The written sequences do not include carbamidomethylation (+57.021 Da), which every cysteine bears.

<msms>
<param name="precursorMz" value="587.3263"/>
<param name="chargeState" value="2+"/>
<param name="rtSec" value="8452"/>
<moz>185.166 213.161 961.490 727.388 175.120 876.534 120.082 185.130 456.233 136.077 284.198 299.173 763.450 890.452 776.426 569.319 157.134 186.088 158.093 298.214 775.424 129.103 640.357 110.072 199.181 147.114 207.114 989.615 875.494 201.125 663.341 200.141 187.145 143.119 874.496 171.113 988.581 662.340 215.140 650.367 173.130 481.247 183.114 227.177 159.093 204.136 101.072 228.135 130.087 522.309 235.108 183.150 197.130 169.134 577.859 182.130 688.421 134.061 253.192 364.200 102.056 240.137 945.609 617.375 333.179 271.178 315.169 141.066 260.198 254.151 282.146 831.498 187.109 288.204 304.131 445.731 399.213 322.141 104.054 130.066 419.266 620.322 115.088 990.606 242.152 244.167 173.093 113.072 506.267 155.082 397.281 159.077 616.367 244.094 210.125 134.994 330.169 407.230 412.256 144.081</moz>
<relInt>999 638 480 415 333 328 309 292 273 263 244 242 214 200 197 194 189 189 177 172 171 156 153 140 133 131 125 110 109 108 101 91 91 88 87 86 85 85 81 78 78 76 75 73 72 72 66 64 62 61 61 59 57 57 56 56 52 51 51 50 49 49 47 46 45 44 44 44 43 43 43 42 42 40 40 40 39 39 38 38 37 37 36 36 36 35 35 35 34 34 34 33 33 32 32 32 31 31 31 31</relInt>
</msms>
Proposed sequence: LVAYSALGSHR (99%)
Calculated monoisotopic mass: 1172.6302 Da
Precursor mass error: +6.7 ppm
Matched intensity: 51%
Bond coverage: 8 of 10
Precursor neutral mass: 1172.638 Da
Stretches of unproven order: L1-V2, S9-H10
Fragment annotation: y1 175.120 | y3 399.213 | y4 456.233 | y5 569.319 | y6 640.357 | y7 727.388 | y7^2 364.200 | y8 890.452 | y8^2 445.731 | y9 961.490 | y9^2 481.247 | b2 213.161 | b3 284.198 | y1-NH3 158.093 | a2 185.166 | internal SA-H2O 141.066 | internal VA-CO 143.119 | internal AL-CO 157.134 | internal SA 159.077 | internal VA 171.113 | internal AL 185.130 | internal AY-CO 207.114 | internal AY 235.108 | internal ALG 242.152 | internal AYS-H2O 304.131 | internal AYS 322.141 | imm H 110.072 | imm Y 136.077

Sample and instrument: Material from Homo sapiens was analysed. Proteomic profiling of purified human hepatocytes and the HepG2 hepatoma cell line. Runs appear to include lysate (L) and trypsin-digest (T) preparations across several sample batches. Experimental condition: method: Q Exactive, LC-MS/MS. Fragment ions were generated by HCD.